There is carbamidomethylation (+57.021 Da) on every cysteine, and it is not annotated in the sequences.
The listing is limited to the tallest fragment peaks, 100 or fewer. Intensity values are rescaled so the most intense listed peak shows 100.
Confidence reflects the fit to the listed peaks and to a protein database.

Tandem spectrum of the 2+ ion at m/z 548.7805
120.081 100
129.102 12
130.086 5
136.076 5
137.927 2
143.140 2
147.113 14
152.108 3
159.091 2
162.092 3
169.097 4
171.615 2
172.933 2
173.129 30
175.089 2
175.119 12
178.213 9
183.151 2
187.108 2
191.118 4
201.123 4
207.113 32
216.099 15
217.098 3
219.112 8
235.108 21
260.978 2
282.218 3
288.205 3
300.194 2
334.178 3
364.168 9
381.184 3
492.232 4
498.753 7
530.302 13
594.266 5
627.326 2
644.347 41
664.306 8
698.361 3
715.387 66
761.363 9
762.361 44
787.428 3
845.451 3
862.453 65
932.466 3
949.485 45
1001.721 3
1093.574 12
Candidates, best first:
  FSFANNQLR (0.99)
Monoisotopic mass: 1095.5461 Da | Precursor error: +0.3 ppm | Explained intensity: 65% | Taxon: Trichoplusia ni
Assigned peaks:
  175.119 y1
  288.205 y2
  530.302 y4
  644.347 y5
  715.387 y6
  862.453 y7
  949.485 y8
  235.108 b2
  627.326 y5-NH3
  698.361 y6-NH3
  932.466 y8-NH3
  217.098 b2-H2O
  364.168 b3-H2O
  207.113 a2
  191.118 int. FA-CO
  219.112 int. FA
  120.081 immonium F

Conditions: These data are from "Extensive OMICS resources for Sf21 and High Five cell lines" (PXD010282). Species in the dataset: Spodoptera frugiperda and Trichoplusia ni. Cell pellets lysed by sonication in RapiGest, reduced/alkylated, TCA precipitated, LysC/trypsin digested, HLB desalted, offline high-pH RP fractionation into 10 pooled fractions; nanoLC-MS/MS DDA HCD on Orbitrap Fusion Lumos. Recorded for this sample: strain: High Five; material: cells; extract: tryptic peptides, high pH reversed-phase prefractionated; method: MaxQuant Andromeda peak list, HCD FTMS. enzyme=trypsin. The software merged each recognised isotope cluster into one peak at charge 1.